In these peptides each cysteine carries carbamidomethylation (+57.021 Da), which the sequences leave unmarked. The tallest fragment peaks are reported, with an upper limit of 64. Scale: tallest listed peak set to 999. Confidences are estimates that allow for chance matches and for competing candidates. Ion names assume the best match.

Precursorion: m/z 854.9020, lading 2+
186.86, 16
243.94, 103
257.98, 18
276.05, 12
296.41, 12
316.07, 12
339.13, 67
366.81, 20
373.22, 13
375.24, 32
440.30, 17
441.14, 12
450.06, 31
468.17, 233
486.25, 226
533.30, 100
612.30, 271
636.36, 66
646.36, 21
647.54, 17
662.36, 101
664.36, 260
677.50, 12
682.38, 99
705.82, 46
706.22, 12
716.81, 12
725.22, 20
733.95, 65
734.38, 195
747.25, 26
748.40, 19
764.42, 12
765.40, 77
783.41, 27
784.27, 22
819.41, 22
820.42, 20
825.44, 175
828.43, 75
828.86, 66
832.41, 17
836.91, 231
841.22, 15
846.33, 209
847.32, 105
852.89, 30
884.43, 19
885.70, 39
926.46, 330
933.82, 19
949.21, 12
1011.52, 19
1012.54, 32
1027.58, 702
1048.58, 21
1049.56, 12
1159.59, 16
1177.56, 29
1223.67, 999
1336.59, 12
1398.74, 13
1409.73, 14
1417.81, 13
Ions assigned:
mz,ion
375.24,y(3)
533.30,y(5)
662.36,y(6)
825.44,y(7)
926.46,y(8)
1027.58,y(9)
1223.67,y(11)
612.30,y(11)^2+
705.82,y(13)^2+
733.95,y(14)^2+
486.25,b(5)
682.38,b(7)
783.41,b(8)
884.43,b(9)
339.13,b(4)-H2O
468.17,b(5)-H2O
664.36,b(7)-H2O
765.40,b(8)-H2O
Best hit: ELGGEPVTTYEGTVEK
Estimated confidence: very strong, 99%
Competing matches: n/a
Monoisotopic mass: 1707.8203 Da
Precursor mass error: -18.1 ppm
Cleavages seen: 9 of 15
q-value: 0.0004
Protein's organism: Desulfococcus multivorans
Measured neutral mass: 1707.789 Da

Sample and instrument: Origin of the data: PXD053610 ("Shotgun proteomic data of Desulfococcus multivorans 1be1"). The sample was prepared from Desulfococcus multivorans DSM 2059. Sample conditions: strain: 1be1 (DSM 2059); material: cells; extract: whole-cell lysate, tryptic digest (soluble proteins, shotgun). Protein digestion was performed with trypsin. Spectra from Bruker Daltonics amaZon series. The fragment scans are low resolution (about ±0.5 m/z).